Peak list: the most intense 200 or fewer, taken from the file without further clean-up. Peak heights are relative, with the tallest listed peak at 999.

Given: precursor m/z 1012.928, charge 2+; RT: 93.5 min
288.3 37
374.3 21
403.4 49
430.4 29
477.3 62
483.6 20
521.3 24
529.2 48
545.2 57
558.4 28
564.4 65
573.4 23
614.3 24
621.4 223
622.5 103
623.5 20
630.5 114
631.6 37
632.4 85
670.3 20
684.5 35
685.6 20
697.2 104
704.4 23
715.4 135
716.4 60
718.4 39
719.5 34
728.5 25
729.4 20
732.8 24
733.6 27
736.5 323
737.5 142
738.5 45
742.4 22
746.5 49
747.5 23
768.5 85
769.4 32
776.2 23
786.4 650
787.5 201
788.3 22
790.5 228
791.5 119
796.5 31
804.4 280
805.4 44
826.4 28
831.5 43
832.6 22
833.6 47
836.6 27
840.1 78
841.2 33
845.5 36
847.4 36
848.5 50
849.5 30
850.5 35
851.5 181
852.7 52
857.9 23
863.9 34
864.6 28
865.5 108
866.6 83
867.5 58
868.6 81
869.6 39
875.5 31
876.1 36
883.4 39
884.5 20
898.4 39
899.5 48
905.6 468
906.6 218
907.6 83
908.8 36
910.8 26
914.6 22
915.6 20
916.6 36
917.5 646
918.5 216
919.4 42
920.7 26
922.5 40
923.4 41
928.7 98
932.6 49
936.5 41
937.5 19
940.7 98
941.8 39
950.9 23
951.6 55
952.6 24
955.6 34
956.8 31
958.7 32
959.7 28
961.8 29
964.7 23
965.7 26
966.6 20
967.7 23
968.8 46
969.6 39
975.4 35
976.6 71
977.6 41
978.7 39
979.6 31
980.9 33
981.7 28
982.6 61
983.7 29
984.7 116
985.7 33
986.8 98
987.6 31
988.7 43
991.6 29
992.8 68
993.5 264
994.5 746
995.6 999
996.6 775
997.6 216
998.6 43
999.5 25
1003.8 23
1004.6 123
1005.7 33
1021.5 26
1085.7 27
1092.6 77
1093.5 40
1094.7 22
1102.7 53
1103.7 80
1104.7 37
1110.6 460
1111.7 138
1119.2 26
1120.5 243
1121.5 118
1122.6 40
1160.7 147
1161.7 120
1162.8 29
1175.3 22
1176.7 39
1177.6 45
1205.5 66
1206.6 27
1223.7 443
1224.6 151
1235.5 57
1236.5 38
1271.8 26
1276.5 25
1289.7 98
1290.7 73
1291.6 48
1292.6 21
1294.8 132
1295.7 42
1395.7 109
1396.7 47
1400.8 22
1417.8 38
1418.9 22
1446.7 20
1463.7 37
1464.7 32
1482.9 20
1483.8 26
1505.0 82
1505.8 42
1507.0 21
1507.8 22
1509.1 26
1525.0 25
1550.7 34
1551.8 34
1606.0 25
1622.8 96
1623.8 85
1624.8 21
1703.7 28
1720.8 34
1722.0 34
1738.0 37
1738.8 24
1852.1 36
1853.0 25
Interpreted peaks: none
First choice: no reliable match

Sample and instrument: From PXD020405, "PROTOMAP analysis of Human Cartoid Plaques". The sample originates from Homo sapiens. Sample details: material: carotid atherosclerotic plaque tissue; clinical group: carotid atherosclerosis; method: SDS-PAGE in-gel tryptic digest, label-free LC-MS/MS; fraction: gel band 6. Cleaved with trypsin. Acquired with CID fragmentation. Fragment m/z values are accurate only to about 0.5.